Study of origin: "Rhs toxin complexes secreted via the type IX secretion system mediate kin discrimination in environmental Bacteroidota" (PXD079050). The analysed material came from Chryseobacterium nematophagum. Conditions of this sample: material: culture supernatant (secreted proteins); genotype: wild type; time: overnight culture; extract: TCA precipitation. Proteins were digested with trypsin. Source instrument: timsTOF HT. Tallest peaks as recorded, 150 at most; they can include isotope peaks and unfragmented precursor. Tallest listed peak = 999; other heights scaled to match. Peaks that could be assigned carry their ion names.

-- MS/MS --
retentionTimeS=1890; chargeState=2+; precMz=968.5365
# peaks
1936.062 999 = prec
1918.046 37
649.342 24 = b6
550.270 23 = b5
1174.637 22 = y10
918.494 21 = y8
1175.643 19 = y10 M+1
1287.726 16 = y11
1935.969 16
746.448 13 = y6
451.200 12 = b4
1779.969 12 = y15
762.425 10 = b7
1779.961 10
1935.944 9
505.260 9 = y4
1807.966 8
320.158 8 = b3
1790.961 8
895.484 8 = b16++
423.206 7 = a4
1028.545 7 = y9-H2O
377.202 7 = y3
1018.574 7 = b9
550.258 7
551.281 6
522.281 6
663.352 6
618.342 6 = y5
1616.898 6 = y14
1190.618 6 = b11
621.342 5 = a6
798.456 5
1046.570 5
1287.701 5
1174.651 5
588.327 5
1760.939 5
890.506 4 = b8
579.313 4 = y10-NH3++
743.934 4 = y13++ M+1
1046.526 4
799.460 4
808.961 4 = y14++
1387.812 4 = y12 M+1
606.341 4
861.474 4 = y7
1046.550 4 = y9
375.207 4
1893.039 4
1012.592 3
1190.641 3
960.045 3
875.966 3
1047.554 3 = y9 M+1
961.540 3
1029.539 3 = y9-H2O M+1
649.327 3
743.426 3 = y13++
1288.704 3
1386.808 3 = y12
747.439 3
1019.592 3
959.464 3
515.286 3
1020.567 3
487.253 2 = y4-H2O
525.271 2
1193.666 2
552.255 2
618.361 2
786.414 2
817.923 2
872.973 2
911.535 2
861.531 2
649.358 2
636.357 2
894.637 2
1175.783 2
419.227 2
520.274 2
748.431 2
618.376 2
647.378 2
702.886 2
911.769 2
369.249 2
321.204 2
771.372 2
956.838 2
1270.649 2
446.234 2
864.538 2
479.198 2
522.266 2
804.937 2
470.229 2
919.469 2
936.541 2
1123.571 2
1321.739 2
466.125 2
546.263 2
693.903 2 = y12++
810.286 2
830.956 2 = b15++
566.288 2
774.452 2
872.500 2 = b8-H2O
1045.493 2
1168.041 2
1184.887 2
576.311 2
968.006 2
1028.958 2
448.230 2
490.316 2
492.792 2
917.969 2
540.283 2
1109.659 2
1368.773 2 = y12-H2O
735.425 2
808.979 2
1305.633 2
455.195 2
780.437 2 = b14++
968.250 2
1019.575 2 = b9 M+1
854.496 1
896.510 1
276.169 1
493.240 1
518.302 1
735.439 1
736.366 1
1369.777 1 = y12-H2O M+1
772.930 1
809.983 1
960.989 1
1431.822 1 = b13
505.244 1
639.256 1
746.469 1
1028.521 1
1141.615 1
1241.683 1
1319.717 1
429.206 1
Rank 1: GVYMVVIKQGDKIQTEK (confidence 90%)
Monoisotopic mass: 1935.0499 Da; Mass error: +4.4 ppm; Share of listed intensity explained: 80%; Bond coverage: 15 of 16; Measured neutral mass: 1935.058 Da; Residues whose order the peaks leave open: G1-V2